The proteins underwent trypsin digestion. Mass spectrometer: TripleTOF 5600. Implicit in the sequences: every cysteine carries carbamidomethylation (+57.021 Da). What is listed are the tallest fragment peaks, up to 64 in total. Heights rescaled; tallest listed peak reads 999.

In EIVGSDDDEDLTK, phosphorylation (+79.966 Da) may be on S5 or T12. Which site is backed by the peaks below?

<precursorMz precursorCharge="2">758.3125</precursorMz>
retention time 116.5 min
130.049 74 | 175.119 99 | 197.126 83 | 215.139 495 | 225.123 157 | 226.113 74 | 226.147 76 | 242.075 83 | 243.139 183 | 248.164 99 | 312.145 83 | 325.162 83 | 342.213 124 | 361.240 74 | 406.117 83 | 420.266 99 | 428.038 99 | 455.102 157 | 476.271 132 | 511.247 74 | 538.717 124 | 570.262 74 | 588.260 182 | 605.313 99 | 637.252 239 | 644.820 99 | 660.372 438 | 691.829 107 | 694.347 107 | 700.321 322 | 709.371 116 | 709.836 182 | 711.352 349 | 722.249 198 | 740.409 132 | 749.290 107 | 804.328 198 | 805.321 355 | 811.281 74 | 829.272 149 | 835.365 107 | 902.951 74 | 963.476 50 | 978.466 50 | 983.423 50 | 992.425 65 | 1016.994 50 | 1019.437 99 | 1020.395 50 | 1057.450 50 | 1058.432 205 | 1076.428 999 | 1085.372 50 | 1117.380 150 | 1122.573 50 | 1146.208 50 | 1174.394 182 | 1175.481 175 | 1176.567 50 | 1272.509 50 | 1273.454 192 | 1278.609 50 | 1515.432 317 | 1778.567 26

Modified at S5: EIVGS(+79.97)DDDEDLTK. y2 at 248.164, y4 at 476.271 and y7 at 835.365 will fit S5 but will not fit T12.

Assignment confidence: 0.90
Matched peaks: {"248.164": "y2 +TK", "361.240": "y3 +L", "476.271": "y4 +D", "605.313": "y5 +E", "835.365": "y7 +DD", "1117.380": "y9 +S(+79.97)D", "1174.394": "y10 +G", "637.252": "y11 2+ +V", "243.139": "b2 +EI", "1019.437": "y9-H3PO4", "1076.428": "y10-H3PO4", "538.717": "y10-H3PO4 2+", "588.260": "y11-H3PO4 2+", "225.123": "b2-H2O", "215.139": "a2", "749.290": "prec-H2O 2+"}